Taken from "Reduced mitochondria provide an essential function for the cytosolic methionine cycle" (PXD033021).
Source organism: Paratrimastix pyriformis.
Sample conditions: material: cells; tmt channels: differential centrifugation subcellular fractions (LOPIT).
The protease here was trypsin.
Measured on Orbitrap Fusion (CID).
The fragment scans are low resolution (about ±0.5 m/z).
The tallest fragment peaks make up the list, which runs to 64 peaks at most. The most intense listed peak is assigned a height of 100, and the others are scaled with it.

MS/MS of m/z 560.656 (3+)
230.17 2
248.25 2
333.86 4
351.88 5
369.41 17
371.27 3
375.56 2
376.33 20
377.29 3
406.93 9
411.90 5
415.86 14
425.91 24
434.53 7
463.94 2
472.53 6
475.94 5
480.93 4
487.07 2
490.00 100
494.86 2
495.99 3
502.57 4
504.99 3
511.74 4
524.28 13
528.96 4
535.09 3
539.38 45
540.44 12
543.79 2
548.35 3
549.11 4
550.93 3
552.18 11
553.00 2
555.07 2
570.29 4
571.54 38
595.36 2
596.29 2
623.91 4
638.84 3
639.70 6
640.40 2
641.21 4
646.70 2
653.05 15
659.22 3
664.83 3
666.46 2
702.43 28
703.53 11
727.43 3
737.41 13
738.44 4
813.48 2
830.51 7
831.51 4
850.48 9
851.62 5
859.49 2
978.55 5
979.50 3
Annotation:
* 376.33 = y1 +K[TMT6plex]
* 539.38 = y2 +Y
* 702.43 = y3 +Y
* 830.51 = y4 +Q
* 415.86 = y4²⁺
* 595.36 = b3 +[TMT6plex]-HLD
* 666.46 = b4 +A
* 737.41 = b5 +A
* 369.41 = b5²⁺
* 850.48 = b6 +L
* 425.91 = b6²⁺
* 978.55 = b7 +Q
* 490.00 = b7²⁺
* 571.54 = b8²⁺ +Y
* 653.05 = b9²⁺ +Y
* 813.48 = y4-NH3
* 377.29 = y1 isotope
* 540.44 = y2 isotope
* 703.53 = y3 isotope
* 738.44 = b5 isotope
* 831.51 = y4 isotope
* 851.62 = b6 isotope
* 979.50 = b7 isotope
Interpretation: [TMT6plex]-HLDAALQYYK[TMT6plex]
Probability: 99%
Calculated monoisotopic mass: 1678.9448 Da; Species: Paratrimastix pyriformis; Measured neutral mass: 1678.946 Da; Order taken from the database: H1-D3